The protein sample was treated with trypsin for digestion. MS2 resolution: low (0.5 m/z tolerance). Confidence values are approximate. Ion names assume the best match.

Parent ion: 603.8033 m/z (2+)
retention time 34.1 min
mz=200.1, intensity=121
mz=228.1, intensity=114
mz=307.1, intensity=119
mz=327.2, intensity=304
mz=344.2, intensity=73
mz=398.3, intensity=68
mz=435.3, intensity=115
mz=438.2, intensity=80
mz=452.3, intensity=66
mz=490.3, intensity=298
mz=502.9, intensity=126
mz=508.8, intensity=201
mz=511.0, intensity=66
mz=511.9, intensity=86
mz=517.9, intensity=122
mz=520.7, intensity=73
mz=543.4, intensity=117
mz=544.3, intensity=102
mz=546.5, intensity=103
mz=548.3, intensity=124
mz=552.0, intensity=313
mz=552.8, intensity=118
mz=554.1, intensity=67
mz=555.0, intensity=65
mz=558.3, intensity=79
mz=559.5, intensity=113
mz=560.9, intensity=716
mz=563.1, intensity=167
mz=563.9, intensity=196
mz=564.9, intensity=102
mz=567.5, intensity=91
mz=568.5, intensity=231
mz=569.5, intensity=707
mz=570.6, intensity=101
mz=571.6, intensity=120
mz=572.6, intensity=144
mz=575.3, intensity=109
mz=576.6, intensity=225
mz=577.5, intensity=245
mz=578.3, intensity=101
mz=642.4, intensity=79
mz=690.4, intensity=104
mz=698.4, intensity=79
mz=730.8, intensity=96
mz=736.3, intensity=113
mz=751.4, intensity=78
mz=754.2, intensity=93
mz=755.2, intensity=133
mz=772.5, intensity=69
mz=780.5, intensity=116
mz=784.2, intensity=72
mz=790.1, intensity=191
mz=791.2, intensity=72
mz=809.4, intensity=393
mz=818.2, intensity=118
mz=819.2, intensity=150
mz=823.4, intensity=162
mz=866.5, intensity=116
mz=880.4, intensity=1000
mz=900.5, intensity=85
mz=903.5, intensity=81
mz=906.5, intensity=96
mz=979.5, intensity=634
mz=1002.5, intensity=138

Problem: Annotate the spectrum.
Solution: 307.1 (y2 +C[Carbamidomethyl]K) | 435.3 (y3 +Q) | 548.3 (y4 +L) | 809.4 (y6 +NM[Oxidation]) | 880.4 (y7 +A) | 979.5 (y8 +V) | 490.3 (y8^2+) | 228.1 (b2 +NL) | 327.2 (b3 +V) | 398.3 (b4 +A) | 772.5 (b7 +NM[Oxidation]L) | 900.5 (b8 +Q) | 642.4 (b6-17) | 200.1 (a2)

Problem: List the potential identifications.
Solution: NLVANM[Oxidation]LQC[Carbamidomethyl]K (firm, 99%)

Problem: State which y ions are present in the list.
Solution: y2, y3, y4, y6, y7 and y8.